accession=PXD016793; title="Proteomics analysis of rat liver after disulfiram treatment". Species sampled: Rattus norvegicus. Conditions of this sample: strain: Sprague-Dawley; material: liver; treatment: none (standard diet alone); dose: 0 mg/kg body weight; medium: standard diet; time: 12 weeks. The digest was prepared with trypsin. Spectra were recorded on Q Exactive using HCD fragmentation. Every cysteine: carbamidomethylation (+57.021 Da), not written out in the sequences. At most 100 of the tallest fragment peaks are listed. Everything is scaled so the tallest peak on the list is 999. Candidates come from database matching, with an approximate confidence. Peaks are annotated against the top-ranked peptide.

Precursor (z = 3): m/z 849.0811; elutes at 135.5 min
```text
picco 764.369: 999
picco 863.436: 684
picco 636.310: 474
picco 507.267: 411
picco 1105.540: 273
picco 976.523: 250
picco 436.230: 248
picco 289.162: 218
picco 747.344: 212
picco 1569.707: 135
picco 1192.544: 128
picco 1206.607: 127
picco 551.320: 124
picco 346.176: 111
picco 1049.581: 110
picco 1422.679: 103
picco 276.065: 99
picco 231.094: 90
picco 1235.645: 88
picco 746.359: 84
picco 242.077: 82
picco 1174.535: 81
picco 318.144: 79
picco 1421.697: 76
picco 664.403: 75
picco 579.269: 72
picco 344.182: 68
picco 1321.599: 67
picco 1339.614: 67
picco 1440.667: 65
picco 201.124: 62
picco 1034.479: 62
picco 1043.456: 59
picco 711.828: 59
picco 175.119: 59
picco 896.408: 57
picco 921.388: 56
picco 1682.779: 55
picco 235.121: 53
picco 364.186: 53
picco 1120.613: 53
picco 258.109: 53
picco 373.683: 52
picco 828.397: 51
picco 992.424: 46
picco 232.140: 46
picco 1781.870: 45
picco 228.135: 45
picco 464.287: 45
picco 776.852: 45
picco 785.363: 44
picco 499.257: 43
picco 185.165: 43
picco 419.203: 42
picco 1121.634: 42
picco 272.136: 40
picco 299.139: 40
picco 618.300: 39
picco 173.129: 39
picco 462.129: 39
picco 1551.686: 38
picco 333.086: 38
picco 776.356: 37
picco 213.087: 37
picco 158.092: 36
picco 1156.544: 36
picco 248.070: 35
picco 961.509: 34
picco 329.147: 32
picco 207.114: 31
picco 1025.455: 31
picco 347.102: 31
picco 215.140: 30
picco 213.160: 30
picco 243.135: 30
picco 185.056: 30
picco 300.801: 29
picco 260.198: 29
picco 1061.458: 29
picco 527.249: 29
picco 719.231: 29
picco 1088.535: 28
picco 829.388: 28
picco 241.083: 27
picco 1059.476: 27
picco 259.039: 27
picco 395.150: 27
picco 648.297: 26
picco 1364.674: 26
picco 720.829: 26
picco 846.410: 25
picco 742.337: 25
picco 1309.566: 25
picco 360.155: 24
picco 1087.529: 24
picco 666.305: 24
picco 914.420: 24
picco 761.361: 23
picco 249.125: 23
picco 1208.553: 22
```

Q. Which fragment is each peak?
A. 175.119 y1 +R; 232.140 y2 +G; 289.162 y3 +G; 436.230 y4 +F; 507.267 y5 +A; 636.310 y6 +E; 764.369 y7 +Q; 863.436 y8 +V; 976.523 y9 +L; 1206.607 y11 +TE; 201.124 b2 +LS; 364.186 b3 +Y; 527.249 b4 +Y; 761.361 b6 +PH; 921.388 b7 +C; 1034.479 b8 +L; 1192.544 b10 +AS; 1339.614 b11 +F; 1440.667 b12 +T; 720.829 b12 2+; 1569.707 b13 +E; 785.363 b13 2+; 1682.779 b14 +L; 1781.870 b15 +V; 158.092 y1-NH3; 272.136 y3-NH3; 419.203 y4-NH3; 618.300 y6-H2O; 746.359 y7-H2O; 747.344 y7-NH3; 373.683 y7-H2O 2+; 846.410 y8-NH3; 1088.535 y10-NH3; 346.176 b3-H2O; 1174.535 b10-H2O; 1321.599 b11-H2O; 711.828 b12-H2O 2+; 1551.686 b13-H2O; 776.356 b13-H2O 2+; 173.129 a2; 499.257 a4; 185.165 internal-LV-CO; 213.160 internal-LV; 215.140 internal-EL-CO; 228.135 internal-VQ; 235.121 internal-PH; 243.135 internal-EL; 249.125 internal-FT; 258.109 internal-QE; 329.147 internal-QEA; 344.182 internal-TEL; 395.150 internal-PHC; 579.269 internal-PHCLA; 666.305 internal-PHCLAS; 776.852 b13-H2O 2+ isotope

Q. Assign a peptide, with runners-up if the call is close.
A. LSYYPHCLASFTELVQEAFGGR, probability 99%

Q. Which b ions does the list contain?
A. b2, b3, b4, b6, b7, b8, b10, b11, b12, b13, b14 and b15.

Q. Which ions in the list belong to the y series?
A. y1, y2, y3, y4, y5, y6, y7, y8, y9 and y11.